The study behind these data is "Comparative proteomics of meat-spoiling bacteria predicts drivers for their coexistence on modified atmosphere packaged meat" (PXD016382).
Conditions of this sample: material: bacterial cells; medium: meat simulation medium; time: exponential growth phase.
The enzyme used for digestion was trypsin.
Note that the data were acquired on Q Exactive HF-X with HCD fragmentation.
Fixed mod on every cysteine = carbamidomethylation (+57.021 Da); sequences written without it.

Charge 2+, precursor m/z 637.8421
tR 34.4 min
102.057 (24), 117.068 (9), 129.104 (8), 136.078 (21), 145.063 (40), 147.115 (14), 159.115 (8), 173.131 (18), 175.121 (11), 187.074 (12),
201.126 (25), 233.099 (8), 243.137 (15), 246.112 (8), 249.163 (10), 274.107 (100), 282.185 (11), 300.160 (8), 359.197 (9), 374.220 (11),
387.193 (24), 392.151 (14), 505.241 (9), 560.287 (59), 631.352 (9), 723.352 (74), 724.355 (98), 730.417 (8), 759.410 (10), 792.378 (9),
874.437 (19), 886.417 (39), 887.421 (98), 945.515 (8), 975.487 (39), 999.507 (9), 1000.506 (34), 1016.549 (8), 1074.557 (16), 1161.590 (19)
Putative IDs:
#1 ISVTDENQLQK (0.99)
Monoisotopic mass: 1273.6514 Da; Matched intensity: 34%; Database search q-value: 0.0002; Neutral mass: 1273.670 Da; Order not fixed by the main ion series: E6-Q8
Matched peaks:
- 102.057: imm(E)
- 129.104: y1-H2O
- 147.115: y1
- 173.131: a2
- 201.126: b2
- 282.185: b3-H2O
- 759.410: y6
- 874.437: y7
- 887.421: b8
- 975.487: y8
- 1000.506: b9
- 1074.557: y9
- 1161.590: y10
Looks chimeric with: SGELYYGEQAR [z=2] - b2 145.063, y1 175.121, b3 274.107, y3 374.220, b4 387.193, y5 560.287, y6 723.352, y7 886.417, y8 999.507